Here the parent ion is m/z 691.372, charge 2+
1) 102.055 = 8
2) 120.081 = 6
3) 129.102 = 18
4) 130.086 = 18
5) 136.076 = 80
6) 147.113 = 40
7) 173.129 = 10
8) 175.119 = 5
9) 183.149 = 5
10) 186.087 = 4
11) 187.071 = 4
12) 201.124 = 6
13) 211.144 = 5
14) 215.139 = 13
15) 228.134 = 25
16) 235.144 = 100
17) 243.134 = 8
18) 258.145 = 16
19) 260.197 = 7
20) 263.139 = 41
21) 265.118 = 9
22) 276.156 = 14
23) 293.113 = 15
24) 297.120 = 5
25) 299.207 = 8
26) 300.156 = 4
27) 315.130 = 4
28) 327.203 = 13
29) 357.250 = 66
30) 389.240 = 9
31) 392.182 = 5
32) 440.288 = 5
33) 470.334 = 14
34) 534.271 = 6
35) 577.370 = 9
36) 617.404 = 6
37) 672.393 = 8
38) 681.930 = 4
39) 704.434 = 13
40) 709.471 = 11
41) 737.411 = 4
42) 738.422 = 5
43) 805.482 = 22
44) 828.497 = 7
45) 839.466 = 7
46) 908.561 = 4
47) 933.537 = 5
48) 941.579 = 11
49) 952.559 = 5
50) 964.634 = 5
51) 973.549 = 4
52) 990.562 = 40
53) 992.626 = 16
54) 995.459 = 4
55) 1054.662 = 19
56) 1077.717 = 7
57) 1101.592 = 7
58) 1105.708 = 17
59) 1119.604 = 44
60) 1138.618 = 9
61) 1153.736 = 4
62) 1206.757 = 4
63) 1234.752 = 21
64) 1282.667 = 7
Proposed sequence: VYEGQTSFLPLK
Conf.: 99%
PTMs: none | Chemical formula: C65H100N14O19 | Intensity explained: 65% | Bonds covered: 11 of 11
Peak annotations:
102.055: imm E
120.081: imm F
129.102: y1-H2O
130.086: y1-NH3
136.076: imm Y
147.113: y1
183.149: internal-LP-CO
186.087: internal-GQ
187.071: internal-EG
211.144: internal-LP
235.144: a2
260.197: y2
263.139: b2
265.118: internal-YE-CO
293.113: internal-YE
297.120: internal-EGQ-H2O
315.130: internal-EGQ
357.250: y3
392.182: b3
470.334: y4
617.404: y5
704.434: y6
805.482: y7
933.537: y8
990.562: y9
1101.592: y10-H2O
1119.604: y10
1282.667: y11
Probably co-isolated: GGLVLLRPSVLEK (2+, m/z 690.93): b3 228.134, y2 276.156, b4 327.203, y3 389.240, b5 440.288, y6 672.393, b7 709.471, y7 828.497, y8 941.579, b10 992.626, y9 1054.662, b11 1105.708, y10 1153.736, b12 1234.752

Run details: Taxonomy: Methylocystis hydrogenophila. For digestion, trypsin was used. Instrument for these spectra: Q Exactive.